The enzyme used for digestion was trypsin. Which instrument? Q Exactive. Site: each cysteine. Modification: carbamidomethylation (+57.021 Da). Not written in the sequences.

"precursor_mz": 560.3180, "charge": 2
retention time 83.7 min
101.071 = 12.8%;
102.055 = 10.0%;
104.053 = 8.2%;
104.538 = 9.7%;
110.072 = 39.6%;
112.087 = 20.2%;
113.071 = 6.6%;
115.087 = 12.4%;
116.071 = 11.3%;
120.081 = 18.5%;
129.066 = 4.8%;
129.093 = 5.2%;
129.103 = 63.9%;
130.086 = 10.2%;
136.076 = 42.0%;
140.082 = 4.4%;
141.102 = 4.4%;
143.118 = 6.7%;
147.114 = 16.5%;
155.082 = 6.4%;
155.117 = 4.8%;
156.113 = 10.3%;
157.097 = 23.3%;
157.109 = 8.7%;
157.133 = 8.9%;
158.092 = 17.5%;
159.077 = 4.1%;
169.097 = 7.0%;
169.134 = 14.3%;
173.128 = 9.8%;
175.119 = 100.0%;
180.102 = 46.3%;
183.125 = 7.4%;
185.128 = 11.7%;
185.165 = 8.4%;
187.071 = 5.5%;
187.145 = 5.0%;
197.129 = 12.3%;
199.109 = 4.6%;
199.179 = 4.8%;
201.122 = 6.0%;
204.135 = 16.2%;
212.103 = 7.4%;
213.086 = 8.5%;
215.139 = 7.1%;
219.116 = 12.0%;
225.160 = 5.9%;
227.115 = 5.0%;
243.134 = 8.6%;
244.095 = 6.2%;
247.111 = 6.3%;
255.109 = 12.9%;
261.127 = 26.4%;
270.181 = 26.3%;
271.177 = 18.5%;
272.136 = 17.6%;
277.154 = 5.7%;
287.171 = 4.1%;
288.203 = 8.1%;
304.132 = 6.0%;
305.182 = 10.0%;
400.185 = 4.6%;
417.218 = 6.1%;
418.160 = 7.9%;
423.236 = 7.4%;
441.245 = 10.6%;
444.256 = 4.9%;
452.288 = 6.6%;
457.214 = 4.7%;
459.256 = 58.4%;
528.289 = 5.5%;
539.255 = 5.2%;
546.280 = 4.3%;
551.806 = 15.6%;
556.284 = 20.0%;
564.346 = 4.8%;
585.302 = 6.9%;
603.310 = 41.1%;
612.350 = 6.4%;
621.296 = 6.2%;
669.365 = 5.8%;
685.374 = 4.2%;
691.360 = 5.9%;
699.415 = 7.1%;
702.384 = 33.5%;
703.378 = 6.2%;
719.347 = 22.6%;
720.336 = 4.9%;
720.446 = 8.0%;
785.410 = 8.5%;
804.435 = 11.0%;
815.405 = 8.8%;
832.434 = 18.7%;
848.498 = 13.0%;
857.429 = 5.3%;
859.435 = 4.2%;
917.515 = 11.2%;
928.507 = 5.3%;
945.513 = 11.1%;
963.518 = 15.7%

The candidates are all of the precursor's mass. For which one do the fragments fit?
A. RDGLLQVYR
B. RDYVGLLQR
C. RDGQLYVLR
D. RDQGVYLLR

Option D, RDQGVYLLR.

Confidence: firm, 99%
Assigned peaks: 101.071 -> Imm-Q | 112.087 -> Imm-R-NH3 | 136.076 -> Imm-Y | 157.109 -> y1-H2O | 158.092 -> y1-NH3 | 175.119 -> y1 | 255.109 -> b2-NH3 | 271.177 -> y2-NH3 | 272.136 -> b2 | 288.203 -> y2 | 400.185 -> internal DQGV | 457.214 -> b4 | 528.289 -> a5 | 539.255 -> b5-NH3 | 551.806 -> prec-NH3(2+) | 556.284 -> b5 | 564.346 -> y4 | 719.347 -> b6 | 720.446 -> y6 | 804.435 -> a7 | 815.405 -> b7-NH3 | 832.434 -> b7 | 848.498 -> y7 | 917.515 -> a8 | 945.513 -> b8 | 963.518 -> y8
Likely interfering peptide: GVLM(ox)VGSPGTGK, charge 2, m/z 559.80; its peaks: 147.114 -> y1 | 157.097 -> b2 | 204.135 -> y2 | 270.181 -> b3 | 305.182 -> y3 | 417.218 -> b4 | 459.256 -> y5 | 603.310 -> y7